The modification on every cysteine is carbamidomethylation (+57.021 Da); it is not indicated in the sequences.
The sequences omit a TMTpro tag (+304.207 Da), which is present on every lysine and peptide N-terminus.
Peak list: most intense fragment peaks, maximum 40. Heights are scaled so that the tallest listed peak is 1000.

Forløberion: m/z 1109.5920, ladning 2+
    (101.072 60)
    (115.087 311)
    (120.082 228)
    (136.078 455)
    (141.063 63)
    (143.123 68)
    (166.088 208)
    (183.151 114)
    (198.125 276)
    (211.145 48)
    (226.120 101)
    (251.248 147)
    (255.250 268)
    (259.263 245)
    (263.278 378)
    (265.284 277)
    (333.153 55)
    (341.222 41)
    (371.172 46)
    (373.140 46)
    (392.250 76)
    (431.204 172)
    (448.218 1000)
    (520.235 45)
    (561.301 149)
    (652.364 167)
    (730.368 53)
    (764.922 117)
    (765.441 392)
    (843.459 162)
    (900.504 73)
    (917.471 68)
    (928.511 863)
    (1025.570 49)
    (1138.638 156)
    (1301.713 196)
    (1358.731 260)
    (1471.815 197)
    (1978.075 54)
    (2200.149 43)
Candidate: SPYLYPLYGLGELPQGF (99%)
Calculated mass: 2217.1682 Da
Mass error: +0.5 ppm
Intensity explained: 67%
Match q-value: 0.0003
Peptide ends: one end was not made by the enzyme
Order taken from the database: P2-Y3, G11-E12, P14-G16
Peaks accounted for:
mz,ion
101.072,imm Q
120.082,imm F
136.078,imm Y
166.088,y1
183.151,internal PL-CO
198.125,internal PQ-CO
211.145,internal PL
226.120,internal PQ
333.153,y3-H2O
392.250,b1
448.218,y4
561.301,y5
652.364,b3
765.441,b4
917.471,y9
928.511,b5
1025.570,b6
1138.638,b7
1301.713,b8
1358.731,b9
1471.815,b10
1978.075,b15-H2O

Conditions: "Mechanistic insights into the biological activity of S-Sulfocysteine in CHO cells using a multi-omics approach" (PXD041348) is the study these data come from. Taxon: Cricetulus griseus. Sample details: run type: fraction series; strain: CHO-K1 GS; material: cells; extract: tryptic peptides, high pH reversed-phase fraction; fraction: fraction 3. Digestion enzyme: trypsin. The instrument in this experiment was timsTOF Pro.